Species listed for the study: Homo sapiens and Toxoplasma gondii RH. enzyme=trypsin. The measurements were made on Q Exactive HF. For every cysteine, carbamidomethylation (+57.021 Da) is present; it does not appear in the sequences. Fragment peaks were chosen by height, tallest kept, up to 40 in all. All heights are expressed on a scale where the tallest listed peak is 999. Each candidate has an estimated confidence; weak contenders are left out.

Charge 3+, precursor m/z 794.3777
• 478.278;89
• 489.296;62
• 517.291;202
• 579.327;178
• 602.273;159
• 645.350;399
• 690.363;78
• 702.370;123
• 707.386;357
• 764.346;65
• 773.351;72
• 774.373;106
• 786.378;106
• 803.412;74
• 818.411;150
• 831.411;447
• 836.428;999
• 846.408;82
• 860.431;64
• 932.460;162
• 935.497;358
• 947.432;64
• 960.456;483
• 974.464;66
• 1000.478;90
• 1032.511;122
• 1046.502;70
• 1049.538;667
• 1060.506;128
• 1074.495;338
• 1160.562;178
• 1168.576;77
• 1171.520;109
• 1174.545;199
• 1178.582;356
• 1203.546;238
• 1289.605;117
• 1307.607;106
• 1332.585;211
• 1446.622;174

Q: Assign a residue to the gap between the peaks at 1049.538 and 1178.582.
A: The gap equals 129.044 and corresponds to glutamate (E), which has a residue mass of 129.043.

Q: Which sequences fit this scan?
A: RNFVQGEENEENVEQTFGVR, 0.99

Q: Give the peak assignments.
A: y4 (478.278), a4 (489.296), b4 (517.291), y5 (579.327), b10++ (602.273), b5 (645.350), y6-NH3 (690.363), b6 (702.370), y6 (707.386), b13-H2O++ (764.346), b13++ (773.351), a7 (803.412), y7-H2O (818.411), b7 (831.411), y7 (836.428), a8 (932.460), y8 (935.497), b8 (960.456), y9-NH3 (1032.511), a9 (1046.502), y9 (1049.538), b9 (1074.495), y10-H2O (1160.562), y10 (1178.582), b10 (1203.546), y11-H2O (1289.605), b11 (1332.585), b12 (1446.622)

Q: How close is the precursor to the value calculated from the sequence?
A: By calculation the m/z is 794.3754, which means an error of +2.9 ppm.

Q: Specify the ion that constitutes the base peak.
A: m/z 836.428 is assigned as y7, that is, the last 7 residues (EQTFGVR), charge 1+.

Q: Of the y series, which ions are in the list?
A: y4, y5, y6, y7, y8, y9 and y10.

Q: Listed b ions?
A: b4, b5, b6, b7, b8, b9, b10, b11, b12 and b13.